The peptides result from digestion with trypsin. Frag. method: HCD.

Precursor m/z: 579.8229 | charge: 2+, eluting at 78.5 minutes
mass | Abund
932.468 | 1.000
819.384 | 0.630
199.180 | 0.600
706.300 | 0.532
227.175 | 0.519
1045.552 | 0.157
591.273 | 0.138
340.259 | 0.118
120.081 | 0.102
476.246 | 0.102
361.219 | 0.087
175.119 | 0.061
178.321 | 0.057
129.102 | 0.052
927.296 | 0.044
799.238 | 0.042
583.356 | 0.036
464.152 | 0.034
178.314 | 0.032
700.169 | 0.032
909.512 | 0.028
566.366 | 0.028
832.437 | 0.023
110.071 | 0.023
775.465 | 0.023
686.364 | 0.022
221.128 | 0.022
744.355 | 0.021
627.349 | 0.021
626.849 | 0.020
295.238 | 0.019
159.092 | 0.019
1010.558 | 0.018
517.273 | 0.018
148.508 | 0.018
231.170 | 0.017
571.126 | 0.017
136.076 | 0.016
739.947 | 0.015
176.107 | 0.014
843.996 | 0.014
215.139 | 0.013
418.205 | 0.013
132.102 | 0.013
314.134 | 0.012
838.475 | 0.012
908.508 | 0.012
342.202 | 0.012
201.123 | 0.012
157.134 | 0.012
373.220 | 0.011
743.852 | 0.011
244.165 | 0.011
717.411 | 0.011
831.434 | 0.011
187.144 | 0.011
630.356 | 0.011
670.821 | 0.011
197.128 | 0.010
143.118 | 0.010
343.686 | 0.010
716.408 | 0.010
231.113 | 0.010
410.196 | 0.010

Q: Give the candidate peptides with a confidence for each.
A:
- ILLIDDDSVR, almost certain, 99%

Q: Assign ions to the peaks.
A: y1 175.12, y3 361.22, y4 476.25, y5 591.27, y6 706.30, y7 819.38, y7(2+) 410.20, y8 932.47, y9 1045.55, b2 227.18, b3 340.26, a2 199.18, internal LID 342.20

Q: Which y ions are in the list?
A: y1, y3, y4, y5, y6, y7, y8 and y9.

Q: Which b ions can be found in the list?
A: b2 and b3.

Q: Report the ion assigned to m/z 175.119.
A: m/z 175.119: y1, the last residue (R), charge 1+.